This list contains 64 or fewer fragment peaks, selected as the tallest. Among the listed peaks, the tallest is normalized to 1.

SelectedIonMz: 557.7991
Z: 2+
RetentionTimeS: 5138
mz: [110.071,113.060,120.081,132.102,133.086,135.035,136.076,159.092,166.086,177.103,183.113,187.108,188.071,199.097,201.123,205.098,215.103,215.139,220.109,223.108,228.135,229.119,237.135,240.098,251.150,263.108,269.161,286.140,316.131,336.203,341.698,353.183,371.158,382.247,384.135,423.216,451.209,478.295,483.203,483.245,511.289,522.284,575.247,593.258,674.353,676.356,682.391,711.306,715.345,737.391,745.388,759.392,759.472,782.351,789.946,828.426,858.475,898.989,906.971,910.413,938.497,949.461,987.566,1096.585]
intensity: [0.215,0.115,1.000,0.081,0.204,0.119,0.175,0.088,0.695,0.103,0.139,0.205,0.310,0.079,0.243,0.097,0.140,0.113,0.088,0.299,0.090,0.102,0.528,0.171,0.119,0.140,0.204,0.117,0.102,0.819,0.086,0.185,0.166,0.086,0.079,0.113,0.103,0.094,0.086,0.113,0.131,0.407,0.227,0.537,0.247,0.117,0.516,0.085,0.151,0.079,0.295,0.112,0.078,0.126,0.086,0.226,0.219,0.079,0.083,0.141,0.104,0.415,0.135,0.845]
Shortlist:
1. QQIAYEIHL | 0.99
Modifications: none
Formula: C51H79N13O15
Cleavages seen: 7 of 8
From protein: Ral GTPase-activating protein subunit beta (RALGAPB, Q86X10)
Organism: Homo sapiens
Order taken from the database: none
Peak identities: y6 = 745.39, y5 = 674.35, b7-H2O = 828.43, y7 = 858.48, H immonium = 110.07, y2 = 269.16, b3-NH3 = 353.18, Y immonium = 136.08, b2-NH3 = 240.10, b6-H2O = 715.35, y4 = 511.29, y2-H2O = 251.15, b8-H2O²⁺ = 483.25, y3 = 382.25, y1 = 132.10
Likely interfering peptide: VHVWPGTDGF, charge 2, m/z 557.77; its peaks: y1 = 166.09, y2 = 223.11, b2 = 237.14, b3 = 336.20, b4 = 522.28, y6 = 593.26, b6 = 676.36, b9 = 949.46

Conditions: The analysed material came from Homo sapiens. Conditions of this sample: material: primary tumor tissue (colon); clinical group: colorectal adenocarcinoma; extract: HLA class I peptides (W6/32 immunoprecipitation). Undigested sample; no protease applied. Source instrument: Orbitrap Ascend.